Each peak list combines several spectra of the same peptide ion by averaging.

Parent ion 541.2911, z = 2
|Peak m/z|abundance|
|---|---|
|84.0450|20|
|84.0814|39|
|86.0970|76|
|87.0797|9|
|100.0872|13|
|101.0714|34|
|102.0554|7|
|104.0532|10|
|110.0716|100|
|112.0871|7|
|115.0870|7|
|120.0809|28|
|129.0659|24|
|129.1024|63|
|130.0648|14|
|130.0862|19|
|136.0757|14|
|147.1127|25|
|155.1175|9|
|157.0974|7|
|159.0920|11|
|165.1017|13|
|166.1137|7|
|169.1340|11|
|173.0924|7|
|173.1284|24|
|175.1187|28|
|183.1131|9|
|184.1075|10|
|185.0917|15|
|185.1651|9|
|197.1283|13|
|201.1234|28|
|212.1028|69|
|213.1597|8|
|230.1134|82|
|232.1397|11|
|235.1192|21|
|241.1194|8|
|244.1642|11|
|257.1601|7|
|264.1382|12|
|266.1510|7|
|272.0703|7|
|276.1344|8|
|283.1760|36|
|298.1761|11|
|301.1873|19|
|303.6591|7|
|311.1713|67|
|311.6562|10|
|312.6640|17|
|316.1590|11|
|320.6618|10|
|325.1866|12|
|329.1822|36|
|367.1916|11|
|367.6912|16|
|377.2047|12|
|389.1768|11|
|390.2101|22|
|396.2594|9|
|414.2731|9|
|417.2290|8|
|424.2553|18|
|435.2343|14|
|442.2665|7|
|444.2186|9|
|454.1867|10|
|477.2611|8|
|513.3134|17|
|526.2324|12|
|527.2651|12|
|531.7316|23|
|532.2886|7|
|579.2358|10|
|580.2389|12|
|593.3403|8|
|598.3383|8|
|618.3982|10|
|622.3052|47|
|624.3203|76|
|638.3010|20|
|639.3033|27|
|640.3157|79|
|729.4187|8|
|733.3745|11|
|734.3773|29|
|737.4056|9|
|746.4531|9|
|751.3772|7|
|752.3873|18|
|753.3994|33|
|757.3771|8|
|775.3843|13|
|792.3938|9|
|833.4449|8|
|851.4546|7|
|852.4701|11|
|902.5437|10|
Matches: {"GATVLP(+15.99)HGTGR": "95%", "GATVLPH(+15.99)GTGR": "5%"}
The peaks do not settle the modification site.
Modifications: oxidation on P6
Monoisotopic mass: 1080.5676 Da
Explained intensity: 49%
Bonds covered: 8 of 10
Taxon: Escherichia coli
Residues whose order the peaks leave open: G1-A2, G8-T9
Assignments under the best match:
| m/z | ion |
|---|---|
| 175.1187 | y1 +R |
| 232.1397 | y2 +G |
| 390.2101 | y4 +GT |
| 527.2651 | y5 +H |
| 264.1382 | y5++ |
| 640.3157 | y6 +P(+15.99) |
| 320.6618 | y6++ |
| 753.3994 | y7 +L |
| 377.2047 | y7++ |
| 852.4701 | y8 +V |
| 477.2611 | y9++ +T |
| 129.0659 | b2 +GA |
| 230.1134 | b3 +T |
| 329.1822 | b4 +V |
| 442.2665 | b5 +L |
| 316.1590 | y3-NH3 |
| 622.3052 | y6-H2O |
| 311.6562 | y6-H2O++ |
| 212.1028 | b3-H2O |
| 311.1713 | b4-H2O |
| 424.2553 | b5-H2O |
| 101.0714 | a2 |
| 301.1873 | a4 |
| 414.2731 | a5 |
| 532.2886 | precursor-H2O++ |
| 173.0924 | int AT |
| 173.1284 | int TV-CO |
| 183.1131 | int TV-H2O |
| 185.1651 | int VL-CO |
| 201.1234 | int TV |
| 213.1597 | int VL |
| 86.0970 | Imm-L/I |
| 110.0716 | Imm-H |
| 112.0871 | Imm-R-NH3 |

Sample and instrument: The material is from Escherichia coli. Fragmentation was carried out by HCD.